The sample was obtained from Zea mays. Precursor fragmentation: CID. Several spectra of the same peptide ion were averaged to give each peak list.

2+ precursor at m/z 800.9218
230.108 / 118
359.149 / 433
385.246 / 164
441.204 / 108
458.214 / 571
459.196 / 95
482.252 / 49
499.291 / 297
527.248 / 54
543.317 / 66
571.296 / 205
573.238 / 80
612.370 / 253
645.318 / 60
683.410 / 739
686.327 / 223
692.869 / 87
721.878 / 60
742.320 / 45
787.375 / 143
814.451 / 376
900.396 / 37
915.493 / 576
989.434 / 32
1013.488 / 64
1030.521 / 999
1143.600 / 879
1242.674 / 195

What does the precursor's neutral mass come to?
M = (m/z − 1.00728) × 2 = 1599.829 Da.

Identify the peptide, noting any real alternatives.
SAAEVIDTMAINLPR (almost certain)

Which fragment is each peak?
230.108 is b3, 359.149 is b4, 385.246 is y3, 458.214 is b5, 482.252 is y4-NH3, 499.291 is y4, 571.296 is b6, 612.370 is y5, 683.410 is y6, 686.327 is b7, 721.878 is y13²⁺, 787.375 is b8, 814.451 is y7, 900.396 is b9-H2O, 915.493 is y8, 989.434 is b10, 1013.488 is y9-NH3, 1030.521 is y9, 1143.600 is y10, 1242.674 is y11

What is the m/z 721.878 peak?
The annotation at m/z 721.878 is y13²⁺, which stands for the last 13 residues (AEVIDTMAINLPR), charge 2+.

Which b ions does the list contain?
b3, b4, b5, b6, b7, b8 and b10.

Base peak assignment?
Assignment for m/z 1030.521: y9, i.e. the last 9 residues (DTMAINLPR), charge 1+.

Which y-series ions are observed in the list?
y3, y4, y5, y6, y7, y8, y9, y10, y11 and y13.